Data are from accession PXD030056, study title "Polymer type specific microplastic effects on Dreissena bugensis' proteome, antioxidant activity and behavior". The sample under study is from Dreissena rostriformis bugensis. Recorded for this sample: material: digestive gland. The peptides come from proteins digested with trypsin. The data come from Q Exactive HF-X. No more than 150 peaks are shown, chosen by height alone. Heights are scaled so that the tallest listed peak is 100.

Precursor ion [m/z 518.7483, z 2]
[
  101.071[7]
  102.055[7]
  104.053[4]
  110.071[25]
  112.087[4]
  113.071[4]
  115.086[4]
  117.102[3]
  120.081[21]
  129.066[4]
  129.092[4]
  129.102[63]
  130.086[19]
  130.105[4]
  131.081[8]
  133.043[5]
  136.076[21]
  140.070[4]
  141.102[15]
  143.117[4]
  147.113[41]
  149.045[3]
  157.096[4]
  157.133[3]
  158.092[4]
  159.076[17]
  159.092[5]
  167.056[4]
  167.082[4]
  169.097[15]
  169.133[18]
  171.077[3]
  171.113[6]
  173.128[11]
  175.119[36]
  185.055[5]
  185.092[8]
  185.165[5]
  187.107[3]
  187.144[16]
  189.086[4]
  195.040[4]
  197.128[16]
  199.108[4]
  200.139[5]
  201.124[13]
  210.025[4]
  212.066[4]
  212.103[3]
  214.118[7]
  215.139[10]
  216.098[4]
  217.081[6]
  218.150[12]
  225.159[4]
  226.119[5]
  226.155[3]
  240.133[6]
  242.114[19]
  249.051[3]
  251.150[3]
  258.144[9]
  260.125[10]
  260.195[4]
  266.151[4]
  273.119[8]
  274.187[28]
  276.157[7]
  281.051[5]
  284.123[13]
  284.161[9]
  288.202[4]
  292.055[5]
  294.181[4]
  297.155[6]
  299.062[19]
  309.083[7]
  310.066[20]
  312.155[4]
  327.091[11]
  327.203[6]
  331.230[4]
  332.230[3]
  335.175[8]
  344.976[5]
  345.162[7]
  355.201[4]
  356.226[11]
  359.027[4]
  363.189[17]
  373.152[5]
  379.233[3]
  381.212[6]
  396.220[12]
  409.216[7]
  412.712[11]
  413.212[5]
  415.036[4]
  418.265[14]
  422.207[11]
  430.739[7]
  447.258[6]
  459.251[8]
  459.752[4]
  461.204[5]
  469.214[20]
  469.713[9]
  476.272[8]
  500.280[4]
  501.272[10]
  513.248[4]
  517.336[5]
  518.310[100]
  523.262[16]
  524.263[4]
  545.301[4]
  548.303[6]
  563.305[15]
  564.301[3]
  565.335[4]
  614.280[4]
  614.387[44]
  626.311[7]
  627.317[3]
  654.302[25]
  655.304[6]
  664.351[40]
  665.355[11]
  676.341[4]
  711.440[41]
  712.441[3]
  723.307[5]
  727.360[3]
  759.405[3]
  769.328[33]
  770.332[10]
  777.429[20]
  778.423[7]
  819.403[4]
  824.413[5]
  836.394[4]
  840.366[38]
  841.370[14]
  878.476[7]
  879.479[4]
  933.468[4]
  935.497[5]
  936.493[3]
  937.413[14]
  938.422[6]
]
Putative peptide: VPADMGYGAR (prob. 99%)
Theoretical neutral mass: 1035.4808 Da; Explained intensity: 20%; Bonds covered: 6 of 9; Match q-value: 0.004; Order not shown by the fragments: G6-A9
Annotated peaks: 104.05 = Imm-M; 112.09 = Imm-R-NH3; 136.08 = Imm-Y; 158.09 = y1-NH3; 169.13 = a2; 175.12 = y1; 197.13 = b2; 284.12 = int PAD; 469.21 = y9²⁺; 469.71 = y9²⁺ 13C; 523.26 = y5; 524.26 = y5 13C; 654.30 = y6; 655.30 = y6 13C; 769.33 = y7; 770.33 = y7 13C; 840.37 = y8; 841.37 = y8 13C; 937.41 = y9; 938.42 = y9 13C